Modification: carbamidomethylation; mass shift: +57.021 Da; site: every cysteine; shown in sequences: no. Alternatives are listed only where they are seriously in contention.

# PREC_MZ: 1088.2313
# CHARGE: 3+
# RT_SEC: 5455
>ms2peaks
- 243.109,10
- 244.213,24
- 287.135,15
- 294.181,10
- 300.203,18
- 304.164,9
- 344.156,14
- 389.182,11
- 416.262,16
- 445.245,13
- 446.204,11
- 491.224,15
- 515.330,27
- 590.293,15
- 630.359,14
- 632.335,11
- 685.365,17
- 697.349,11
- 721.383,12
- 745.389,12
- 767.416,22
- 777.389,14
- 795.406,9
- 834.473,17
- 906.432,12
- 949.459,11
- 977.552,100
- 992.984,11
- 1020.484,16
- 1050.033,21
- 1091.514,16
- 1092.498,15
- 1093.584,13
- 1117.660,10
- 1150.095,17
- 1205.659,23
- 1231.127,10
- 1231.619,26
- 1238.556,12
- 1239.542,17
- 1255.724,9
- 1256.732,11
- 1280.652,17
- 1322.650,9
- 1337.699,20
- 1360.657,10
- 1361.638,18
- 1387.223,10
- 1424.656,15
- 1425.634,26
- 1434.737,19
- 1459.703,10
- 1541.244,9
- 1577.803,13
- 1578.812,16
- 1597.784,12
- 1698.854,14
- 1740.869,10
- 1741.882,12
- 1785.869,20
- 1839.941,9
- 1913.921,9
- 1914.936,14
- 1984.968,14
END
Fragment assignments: y4 = 515.330; y5 = 630.359; y6 = 767.416; y8 = 977.552; y10 = 1205.659; y12 = 1434.737; y13 = 1597.784; y14 = 1698.854; y15 = 1785.869; y16 = 1913.921; y17 = 1984.968; y17^2 = 992.984; y21^2 = 1231.127; y22^2 = 1280.652; b3 = 287.135; b4 = 344.156; b5 = 491.224; b6 = 590.293; b7-H2O = 685.365; int(GQG) = 243.109; int(GFV) = 304.164; y21^2 iso1 = 1231.619; y16 iso1 = 1914.936
Match: TGQGFVLVYSIIAQSTYNDLDPIHDQIVR [very strong, 99%]
Calculated monoisotopic mass: 3261.6670 Da; Error: +1.6 ppm; Matched intensity: 45%; Bond coverage: 17 of 28; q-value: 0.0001; Observed mass: 3261.672 Da; Stretches of unproven order: T1-Q3, Y9-I12, N18-D19, L20-D21, P22-I23, Q26-R29

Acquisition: The sample comes from Entamoeba histolytica HM-1:IMSS. Experimental condition: strain: HM-1:IMSS; material: trophozoites; genotype: empty vector (pEhEx-HA mock); treatment: DSP crosslinking; medium: BIS medium; extract: anti-HA co-immunoprecipitation eluate. Digestion protease: trypsin. For these measurements the instrument was Orbitrap Fusion Lumos.